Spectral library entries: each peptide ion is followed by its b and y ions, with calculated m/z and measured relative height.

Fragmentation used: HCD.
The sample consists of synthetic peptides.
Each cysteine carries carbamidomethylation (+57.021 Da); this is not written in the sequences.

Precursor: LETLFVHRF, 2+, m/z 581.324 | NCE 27
#1 166.086 <139> "y1"
#2 243.134 <474> "b2"
#3 322.187 <144> "y2"
#4 344.182 <333> "b3"
#5 353.195 <100> "y5²⁺"
#6 409.737 <81> "y6²⁺"
#7 457.266 <60> "b4"
#8 459.246 <340> "y3"
#9 460.261 <526> "y7²⁺"
#10 498.785 <112> "b8²⁺"
#11 524.782 <179> "y8²⁺"
#12 558.315 <464> "y4"
#13 604.334 <30> "b5"
#14 703.403 <24> "b6"
#15 705.383 <999> "y5"
#16 818.467 <319> "y6"
#17 840.461 <29> "b7"
#18 919.515 <742> "y7"
#19 1048.557 <125> "y8"

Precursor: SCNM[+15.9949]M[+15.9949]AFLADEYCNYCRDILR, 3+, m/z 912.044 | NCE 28
#1 175.119 <188> "y1"
#2 248.070 <594> "b2"
#3 362.113 <154> "b3"
#4 509.148 <296> "b4"
#5 716.827 <178> "y10²⁺"
#6 781.348 <318> "y11²⁺"
#7 838.861 <259> "y12²⁺"
#8 874.380 <999> "y13²⁺"
#9 930.922 <787> "y14²⁺"
#10 1004.456 <999> "y15²⁺"
#11 1039.975 <889> "y16²⁺"
#12 1113.492 <500> "y17²⁺"
#13 1187.010 <294> "y18²⁺"
#14 1244.032 <254> "y19²⁺"

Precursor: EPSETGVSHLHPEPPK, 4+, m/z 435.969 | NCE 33
#1 147.113 <660> "y1"
#2 171.113 <36> "y3²⁺"
#3 227.103 <329> "b2"
#4 244.166 <312> "y2"
#5 284.160 <277> "y5²⁺"
#6 314.135 <83> "b3"
#7 318.843 <33> "y8³⁺"
#8 341.218 <999> "y3"
#9 347.854 <40> "y9³⁺"
#10 352.690 <36> "y6²⁺"
#11 433.567 <33> "y12³⁺"
#12 443.177 <85> "b4"
#13 470.261 <46> "y4"
#14 477.761 <90> "y8²⁺"
#15 499.904 <32> "b14³⁺"
#16 521.277 <215> "y9²⁺"
#17 567.314 <168> "y5"
#18 570.812 <42> "y10²⁺"
#19 587.778 <80> "b11²⁺"
#20 599.322 <113> "y11²⁺"
#21 601.246 <67> "b6"
#22 649.846 <109> "y12²⁺"
#23 704.373 <66> "y6"
#24 817.457 <55> "y7"
#25 924.406 <46> "b9"

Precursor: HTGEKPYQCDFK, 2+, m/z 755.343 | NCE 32
#1 147.113 <154> "y1"
#2 239.114 <797> "b2"
#3 294.181 <625> "y2"
#4 296.135 <76> "b3"
#5 409.208 <76> "y3"
#6 425.178 <151> "b4"
#7 553.273 <297> "b5"
#8 569.239 <223> "y4"
#9 608.756 <209> "b10²⁺"
#10 682.290 <111> "b11²⁺"
#11 686.814 <284> "y11²⁺"
#12 697.297 <158> "y5"
#13 813.389 <96> "b7"
#14 860.361 <86> "y6"
#15 941.448 <112> "b8"
#16 957.413 <999> "y7"
#17 1085.508 <135> "y8"
#18 1216.505 <176> "b10"
#19 1271.573 <697> "y10"
#20 1363.574 <75> "b11"
#21 1372.620 <350> "y11"

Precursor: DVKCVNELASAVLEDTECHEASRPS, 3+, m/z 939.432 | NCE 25
#1 203.103 <248> "y2"
#2 343.198 <186> "b3"
#3 359.204 <110> "y3"
#4 392.191 <136> "y7²⁺"
#5 446.236 <116> "y4"
#6 503.228 <401> "b4"
#7 515.255 <135> "b9²⁺"
#8 517.273 <152> "y5"
#9 587.251 <372> "y10²⁺"
#10 594.290 <90> "b11²⁺"
#11 602.297 <391> "b5"
#12 643.824 <170> "b12²⁺"
#13 644.765 <135> "y11²⁺"
#14 646.315 <139> "y6"
#15 765.828 <211> "y13²⁺"
#16 783.374 <216> "y7"
#17 815.362 <196> "y14²⁺"
#18 822.401 <244> "b15²⁺"
#19 845.382 <144> "b7"
#20 894.397 <367> "y16²⁺"
#21 986.457 <429> "y18²⁺"
#22 1050.979 <183> "y19²⁺"
#23 1085.991 <171> "b19²⁺"
#24 1108.000 <999> "y20²⁺"
#25 1157.534 <523> "y21²⁺"
#26 1237.550 <784> "y22²⁺"

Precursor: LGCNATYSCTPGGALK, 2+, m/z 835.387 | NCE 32
#1 147.113 <93> "y1"
#2 171.113 <64> "b2"
#3 260.197 <85> "y2"
#4 331.143 <189> "b3"
#5 331.234 <57> "y3"
#6 388.255 <77> "y4"
#7 445.186 <52> "b4"
#8 445.277 <67> "y5"
#9 516.224 <134> "b5"
#10 542.330 <999> "y6"
#11 617.271 <45> "b6"
#12 643.377 <206> "y7"
#13 750.334 <78> "y14²⁺"
#14 780.334 <20> "b7"
#15 803.408 <281> "y8"
#16 890.440 <772> "y9"
#17 1053.503 <661> "y10"
#18 1154.551 <679> "y11"
#19 1225.588 <236> "y12"
#20 1339.631 <145> "y13"